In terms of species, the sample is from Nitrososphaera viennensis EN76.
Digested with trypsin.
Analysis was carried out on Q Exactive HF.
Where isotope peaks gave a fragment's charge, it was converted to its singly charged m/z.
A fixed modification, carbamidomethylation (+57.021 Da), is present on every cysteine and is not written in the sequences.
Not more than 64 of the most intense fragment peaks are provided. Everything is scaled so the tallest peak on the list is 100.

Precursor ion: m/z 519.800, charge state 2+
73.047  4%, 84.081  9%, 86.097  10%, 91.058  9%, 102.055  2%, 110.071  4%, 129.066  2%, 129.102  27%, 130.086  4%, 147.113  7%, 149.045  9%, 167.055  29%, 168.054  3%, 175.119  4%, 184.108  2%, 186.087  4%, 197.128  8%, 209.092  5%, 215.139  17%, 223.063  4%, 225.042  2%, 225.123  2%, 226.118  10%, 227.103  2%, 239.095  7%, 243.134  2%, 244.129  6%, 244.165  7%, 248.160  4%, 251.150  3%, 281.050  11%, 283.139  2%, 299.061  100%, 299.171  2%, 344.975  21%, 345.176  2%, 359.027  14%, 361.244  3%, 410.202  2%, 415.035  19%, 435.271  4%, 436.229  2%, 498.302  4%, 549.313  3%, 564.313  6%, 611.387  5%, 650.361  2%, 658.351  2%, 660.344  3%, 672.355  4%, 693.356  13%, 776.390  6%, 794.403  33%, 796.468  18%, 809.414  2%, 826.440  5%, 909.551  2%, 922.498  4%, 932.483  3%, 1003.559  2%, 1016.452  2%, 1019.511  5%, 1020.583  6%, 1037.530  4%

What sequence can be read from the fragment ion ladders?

The neutral mass of the precursor (m/z 519.800, 2+) is 1037.585 Da.

For the y series, read from the C-terminus and start from water plus a proton (19.018):
y1 147.113: +128.095 = K
y2 248.160: +101.047 = T
y3 361.244: +113.084 = L/I
y4 498.302: +137.058 = H
y5 611.387: +113.085 = L/I
y7 796.468: +185.081 = perhaps A + N, or G + Q (order unknown)
y8 909.551: +113.083 = L/I
From: last y ion; to: whole peptide (MH+); difference: 129.04 = E

Reading, N- to C-terminus: EL<gap 185.081>LHLTK (unresolved stretches are given as masses). Mass does not tell L from I, so L stands for either.

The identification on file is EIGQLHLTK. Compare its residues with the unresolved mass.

GQ weighs 185.080, for the gap of 185.081.
Peptide mass: 1037.587 Da (calculated).

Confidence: 99%
Explained peaks:
- immonium K-NH3, 84.081
- immonium L/I, 86.097
- a1, 102.055
- immonium H, 110.071
- y1-H2O, 129.102
- y1-NH3, 130.086
- y1, 147.113
- a2, 215.139
- b2-H2O, 225.123
- b2, 243.134
- y2, 248.160
- y3, 361.244
- b4-H2O, 410.202
- y4, 498.302
- y5, 611.387
- b6-H2O, 660.344
- y7, 796.468
- y8, 909.551